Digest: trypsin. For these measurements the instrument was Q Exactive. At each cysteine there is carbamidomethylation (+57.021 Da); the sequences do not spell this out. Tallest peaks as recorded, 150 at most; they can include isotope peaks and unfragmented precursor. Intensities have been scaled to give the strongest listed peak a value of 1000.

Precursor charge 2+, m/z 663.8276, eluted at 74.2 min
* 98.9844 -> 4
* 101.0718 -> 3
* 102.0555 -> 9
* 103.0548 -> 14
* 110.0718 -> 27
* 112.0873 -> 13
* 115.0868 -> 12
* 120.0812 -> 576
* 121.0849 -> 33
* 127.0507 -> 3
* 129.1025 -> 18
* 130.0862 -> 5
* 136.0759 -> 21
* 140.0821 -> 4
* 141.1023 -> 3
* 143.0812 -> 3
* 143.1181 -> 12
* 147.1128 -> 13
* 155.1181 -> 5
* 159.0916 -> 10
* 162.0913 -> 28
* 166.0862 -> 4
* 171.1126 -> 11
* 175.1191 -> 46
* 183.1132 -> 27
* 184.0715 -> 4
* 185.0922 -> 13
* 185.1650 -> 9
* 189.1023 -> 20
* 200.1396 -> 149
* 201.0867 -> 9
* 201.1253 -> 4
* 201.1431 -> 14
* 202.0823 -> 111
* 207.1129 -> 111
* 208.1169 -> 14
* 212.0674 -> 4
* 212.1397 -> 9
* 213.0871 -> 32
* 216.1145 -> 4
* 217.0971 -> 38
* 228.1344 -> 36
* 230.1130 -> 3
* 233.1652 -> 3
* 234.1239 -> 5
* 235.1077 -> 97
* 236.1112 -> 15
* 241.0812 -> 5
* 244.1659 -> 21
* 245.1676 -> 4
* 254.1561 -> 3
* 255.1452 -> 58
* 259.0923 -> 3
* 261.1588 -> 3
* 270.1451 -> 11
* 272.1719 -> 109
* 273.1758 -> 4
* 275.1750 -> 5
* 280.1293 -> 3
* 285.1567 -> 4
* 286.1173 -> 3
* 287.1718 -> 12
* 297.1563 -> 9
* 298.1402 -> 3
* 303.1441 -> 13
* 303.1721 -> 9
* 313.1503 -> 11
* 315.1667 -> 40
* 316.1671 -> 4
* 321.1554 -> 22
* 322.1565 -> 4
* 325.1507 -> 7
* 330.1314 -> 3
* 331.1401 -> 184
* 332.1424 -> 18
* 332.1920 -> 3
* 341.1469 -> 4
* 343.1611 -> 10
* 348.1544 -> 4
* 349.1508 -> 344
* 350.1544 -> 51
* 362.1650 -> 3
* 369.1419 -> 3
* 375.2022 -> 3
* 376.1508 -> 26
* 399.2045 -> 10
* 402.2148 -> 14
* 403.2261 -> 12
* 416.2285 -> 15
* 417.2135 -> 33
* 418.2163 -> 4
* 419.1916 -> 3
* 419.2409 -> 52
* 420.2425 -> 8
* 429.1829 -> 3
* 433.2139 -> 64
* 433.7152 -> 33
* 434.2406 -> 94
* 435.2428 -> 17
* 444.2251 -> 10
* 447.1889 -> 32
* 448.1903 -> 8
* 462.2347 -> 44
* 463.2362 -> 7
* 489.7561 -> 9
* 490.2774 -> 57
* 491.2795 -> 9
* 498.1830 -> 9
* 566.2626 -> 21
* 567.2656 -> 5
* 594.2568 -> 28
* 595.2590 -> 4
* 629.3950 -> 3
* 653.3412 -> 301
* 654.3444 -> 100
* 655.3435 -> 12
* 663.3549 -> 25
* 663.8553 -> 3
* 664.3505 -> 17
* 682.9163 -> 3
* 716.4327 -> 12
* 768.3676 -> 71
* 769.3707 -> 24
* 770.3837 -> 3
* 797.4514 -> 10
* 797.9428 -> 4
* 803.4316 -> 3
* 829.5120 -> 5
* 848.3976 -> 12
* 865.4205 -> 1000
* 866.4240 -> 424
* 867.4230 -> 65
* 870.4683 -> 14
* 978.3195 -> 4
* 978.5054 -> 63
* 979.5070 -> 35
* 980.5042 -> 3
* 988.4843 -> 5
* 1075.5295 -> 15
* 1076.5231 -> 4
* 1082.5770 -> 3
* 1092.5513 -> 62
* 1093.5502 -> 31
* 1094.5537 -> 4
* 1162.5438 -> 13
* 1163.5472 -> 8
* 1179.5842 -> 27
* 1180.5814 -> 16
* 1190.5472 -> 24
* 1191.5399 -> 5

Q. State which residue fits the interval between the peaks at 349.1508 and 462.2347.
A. Gap of 113.0839 observed, consistent with residue mass 113.0841 for leucine or isoleucine (L/I).

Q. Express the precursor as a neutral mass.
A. 1325.641 Da [(m/z − 1.00728) × 2].

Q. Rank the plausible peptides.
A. FSNLPDYAFPR [confident, 99%]

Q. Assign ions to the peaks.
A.
y1+ +R	175.1191
y2+ +P	272.1719
y3+ +F	419.2409
y4+ +A	490.2774
y5+ +Y	653.3412
y6+ +D	768.3676
y7+ +P	865.4205
y7++	433.2139
y8+ +L	978.5054
y8++	489.7561
y9+ +N	1092.5513
y10+ +S	1179.5842
b2+ +FS	235.1077
b3+ +N	349.1508
b4+ +L	462.2347
y2-NH3+	255.1452
y3-NH3+	402.2148
y7-NH3+	848.3976
y9-NH3+	1075.5295
y10-NH3+	1162.5438
b2-H2O+	217.0971
b3-H2O+	331.1401
b4-H2O+	444.2251
a2+	207.1129
a3+	321.1554
a4+	434.2406
int. SN-H2O	184.0715
int. PD-CO	185.0922
int. NL-CO	200.1396
int. SN	202.0823
int. PD	213.0871
int. NL	228.1344
int. SNL-H2O	297.1563
int. SNL	315.1667
int. AFP	316.1671
int. PDY	376.1508
int. PDYA	447.1889
int. PDYAF	594.2568
immonium R-NH3	112.0873
immonium F	120.0812
immonium Y	136.0759
immonium F M+1	121.0849
int. NL-CO M+1	201.1431
a2+ M+1	208.1169
b2+ M+1	236.1112
y2+ M+1	273.1758
a3+ M+1	322.1565
b3-H2O+ M+1	332.1424
b3+ M+1	350.1544
y3+ M+1	420.2425
y7++ M+1	433.7152
a4+ M+1	435.2428
int. PDYA M+1	448.1903
b4+ M+1	463.2362
y4+ M+1	491.2795
int. PDYAF M+1	595.2590
y5+ M+1	654.3444
y5+ M+2	655.3435
y6+ M+1	769.3707
y7+ M+1	866.4240
y7+ M+2	867.4230
y8+ M+1	979.5070
y8+ M+2	980.5042
y9+ M+1	1093.5502
y9+ M+2	1094.5537
y10-NH3+ M+1	1163.5472
y10+ M+1	1180.5814

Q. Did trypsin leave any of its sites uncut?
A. The peptide contains none.

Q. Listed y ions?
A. y1, y2, y3, y4, y5, y6, y7, y8, y9 and y10.